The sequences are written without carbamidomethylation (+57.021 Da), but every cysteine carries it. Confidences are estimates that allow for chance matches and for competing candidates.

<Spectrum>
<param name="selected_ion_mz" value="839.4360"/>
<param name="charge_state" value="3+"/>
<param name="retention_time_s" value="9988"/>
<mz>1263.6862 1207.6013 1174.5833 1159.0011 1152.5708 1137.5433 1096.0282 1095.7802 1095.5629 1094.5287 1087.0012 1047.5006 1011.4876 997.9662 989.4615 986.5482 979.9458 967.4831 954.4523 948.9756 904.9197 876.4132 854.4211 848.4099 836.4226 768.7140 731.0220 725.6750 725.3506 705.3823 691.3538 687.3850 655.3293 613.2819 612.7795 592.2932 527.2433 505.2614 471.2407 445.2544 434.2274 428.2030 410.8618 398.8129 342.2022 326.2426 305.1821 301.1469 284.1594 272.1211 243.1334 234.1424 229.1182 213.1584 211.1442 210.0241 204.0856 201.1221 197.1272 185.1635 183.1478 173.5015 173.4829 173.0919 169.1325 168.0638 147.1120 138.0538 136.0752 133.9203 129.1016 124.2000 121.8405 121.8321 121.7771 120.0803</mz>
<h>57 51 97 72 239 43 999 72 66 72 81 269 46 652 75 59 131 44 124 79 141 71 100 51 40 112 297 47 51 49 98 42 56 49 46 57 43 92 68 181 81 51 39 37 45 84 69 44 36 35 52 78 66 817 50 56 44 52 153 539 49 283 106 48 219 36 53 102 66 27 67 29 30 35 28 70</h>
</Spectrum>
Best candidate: VILPVSVDEYQVGQLYSVAEASK, carrying a sodium ion in place of a proton (+21.982 Da) at an undetermined site (0.90)
Source protein: Phosphatidylinositol transfer protein alpha isoform (Pitpna, P53810) | Protein positions: 9-31 | Organism: Mus musculus | Observed mass: 2515.286 Da
Explained peaks: 1096.0282 is y20++; 213.1584 is b2; 997.9662 is y18++; 185.1635 is a2; 731.0220 is y20+++; 1047.5006 is y19++; 1152.5708 is y11; 169.1325 is internal-PV-CO; 197.1272 is internal-PV; 904.9197 is y16++; 954.4523 is y17++; 768.7140 is y21+++; 854.4211 is y8; 691.3538 is y7; 505.2614 is y5; 326.2426 is b3; 434.2274 is y4; 234.1424 is y2; 989.4615 is y18-NH3++; 305.1821 is y3; 129.1016 is y1-H2O; 1095.5629 is y10; 136.0752 is imm Y; 147.1120 is y1; 211.1442 is internal-LP; 183.1478 is internal-LP-CO; 836.4226 is y15++; 284.1594 is internal-PVS; 272.1211 is internal-AEA

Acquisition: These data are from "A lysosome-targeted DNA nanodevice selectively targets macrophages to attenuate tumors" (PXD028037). The sample was taken from Mus musculus. Cells lysed in 4% sodium deoxycholate, reduced with DTT, alkylated with iodoacetamide, trypsin digested overnight, SDC removed by TFA precipitation, desalted on Oasis HLB µElution plate; LC-MS/MS on Orbitrap Fusion Lumos. Proteolysis: trypsin. The measurements used Orbitrap Fusion Lumos as the mass spectrometer and HCD for fragmentation.